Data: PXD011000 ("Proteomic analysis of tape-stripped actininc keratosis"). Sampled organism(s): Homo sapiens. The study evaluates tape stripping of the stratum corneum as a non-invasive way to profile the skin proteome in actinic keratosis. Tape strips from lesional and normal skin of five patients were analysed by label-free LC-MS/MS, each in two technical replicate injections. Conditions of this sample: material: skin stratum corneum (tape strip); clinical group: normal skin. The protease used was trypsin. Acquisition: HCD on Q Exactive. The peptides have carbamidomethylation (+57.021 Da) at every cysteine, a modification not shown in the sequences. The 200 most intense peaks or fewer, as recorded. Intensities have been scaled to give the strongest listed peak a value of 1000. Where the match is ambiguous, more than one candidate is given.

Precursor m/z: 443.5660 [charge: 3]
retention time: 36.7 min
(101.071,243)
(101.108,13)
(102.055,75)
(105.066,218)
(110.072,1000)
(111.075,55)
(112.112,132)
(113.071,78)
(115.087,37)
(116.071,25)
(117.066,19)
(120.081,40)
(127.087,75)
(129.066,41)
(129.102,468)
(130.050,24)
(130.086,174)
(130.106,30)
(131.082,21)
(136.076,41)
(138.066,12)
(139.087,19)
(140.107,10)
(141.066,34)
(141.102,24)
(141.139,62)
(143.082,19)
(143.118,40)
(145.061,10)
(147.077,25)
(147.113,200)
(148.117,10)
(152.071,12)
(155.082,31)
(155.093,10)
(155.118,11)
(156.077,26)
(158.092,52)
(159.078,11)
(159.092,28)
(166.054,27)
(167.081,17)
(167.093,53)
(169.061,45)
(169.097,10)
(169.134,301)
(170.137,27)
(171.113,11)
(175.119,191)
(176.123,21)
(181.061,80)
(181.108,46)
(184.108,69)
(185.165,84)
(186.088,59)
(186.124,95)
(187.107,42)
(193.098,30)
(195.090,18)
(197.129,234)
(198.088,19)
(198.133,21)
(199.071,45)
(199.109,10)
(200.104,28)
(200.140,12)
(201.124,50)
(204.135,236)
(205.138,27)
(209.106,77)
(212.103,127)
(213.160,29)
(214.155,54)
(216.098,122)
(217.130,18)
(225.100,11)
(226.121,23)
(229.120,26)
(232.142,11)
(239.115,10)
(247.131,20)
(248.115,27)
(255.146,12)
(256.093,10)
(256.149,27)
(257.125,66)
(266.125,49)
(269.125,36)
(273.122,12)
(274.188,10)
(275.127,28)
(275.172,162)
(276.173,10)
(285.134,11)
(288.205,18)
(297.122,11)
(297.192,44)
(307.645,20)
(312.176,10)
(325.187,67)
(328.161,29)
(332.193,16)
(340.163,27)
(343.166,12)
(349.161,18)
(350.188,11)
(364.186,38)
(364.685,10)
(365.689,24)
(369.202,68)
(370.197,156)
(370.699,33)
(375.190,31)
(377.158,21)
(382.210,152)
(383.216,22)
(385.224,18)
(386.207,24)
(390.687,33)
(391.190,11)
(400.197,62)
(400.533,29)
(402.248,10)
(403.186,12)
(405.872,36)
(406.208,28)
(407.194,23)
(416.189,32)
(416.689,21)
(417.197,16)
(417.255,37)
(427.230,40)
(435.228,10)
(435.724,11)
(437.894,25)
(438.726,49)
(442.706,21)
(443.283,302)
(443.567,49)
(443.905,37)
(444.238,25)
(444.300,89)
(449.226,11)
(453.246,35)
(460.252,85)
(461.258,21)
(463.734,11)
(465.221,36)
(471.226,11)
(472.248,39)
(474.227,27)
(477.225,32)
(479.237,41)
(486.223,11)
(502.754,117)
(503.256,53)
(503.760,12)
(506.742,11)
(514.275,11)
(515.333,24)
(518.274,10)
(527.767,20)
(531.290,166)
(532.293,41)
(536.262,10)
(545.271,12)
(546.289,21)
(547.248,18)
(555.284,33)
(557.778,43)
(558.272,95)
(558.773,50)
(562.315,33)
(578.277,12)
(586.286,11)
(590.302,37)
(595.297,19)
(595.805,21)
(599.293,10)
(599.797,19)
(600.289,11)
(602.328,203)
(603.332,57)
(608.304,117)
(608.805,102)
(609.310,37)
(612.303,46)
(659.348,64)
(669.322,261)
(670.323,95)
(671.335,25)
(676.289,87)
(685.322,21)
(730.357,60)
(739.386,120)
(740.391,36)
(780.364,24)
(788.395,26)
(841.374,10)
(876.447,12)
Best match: (+26)-LGQGAHHAAGQAGK
Confidence: very likely
Modifications: an acetaldehyde adduct on the N-terminus | Calculated monoisotopic mass: 1327.6745 Da | Mass error: +1.2 ppm | Protein match: Suprabasin (SBSN, Q6UWP8) | Order taken from the database: none
Labelled peaks: 101.071 imm(Q); 101.108 imm(K); 110.072 imm(H); 111.075 imm(H) 13C; 112.112 a1+; 115.087 internal-AA-CO; 129.066 internal-GA; 129.102 y1-H2O+; 130.086 y1-NH3+; 130.106 y1-H2O+ 13C; 140.107 b1+; 143.082 internal-AA; 147.113 y1+; 148.117 y1+ 13C; 158.092 internal-GQ-CO; 169.134 a2+; 170.137 a2+ 13C; 186.088 internal-GQ; 186.124 y2-H2O+; 187.107 y2-NH3+; 197.129 b2+; 198.133 b2+ 13C; 200.104 internal-QA; 204.135 y2+; 205.138 y2+ 13C; 247.131 internal-HH-CO; 257.125 internal-QGA; 266.125 internal-GAH; 275.127 internal-HH; 275.172 y3+; 276.173 y3+ 13C; 297.192 a3+; 325.187 b3+; 328.161 internal-AAGQ; 364.186 b7++; 364.685 b7++ 13C; 370.197 y8++; 370.699 y8++ 13C; 382.210 b4+; 383.216 b4+ 13C; 386.207 y4-NH3+; 403.186 internal-GAHH; 417.197 internal-AHHA; 435.228 b9++; 437.894 prec-NH3+++; 438.726 y9++; 443.567 prec+++; 443.905 prec+++ 13C; 444.238 prec+++ 13C2; 453.246 b5+; 460.252 y5+; 461.258 y5+ 13C; 463.734 b10++; 502.754 y11++; 503.256 y11++ 13C; 503.760 y11++ 13C2; 527.767 b11++; 531.290 y6+; 532.293 y6+ 13C; 558.272 y12-NH3++; 558.773 y12-NH3++ 13C; 590.302 b6+; 595.297 y13++; 602.328 y7+; 603.332 y7+ 13C; 739.386 y8+; 740.391 y8+ 13C; 876.447 y9+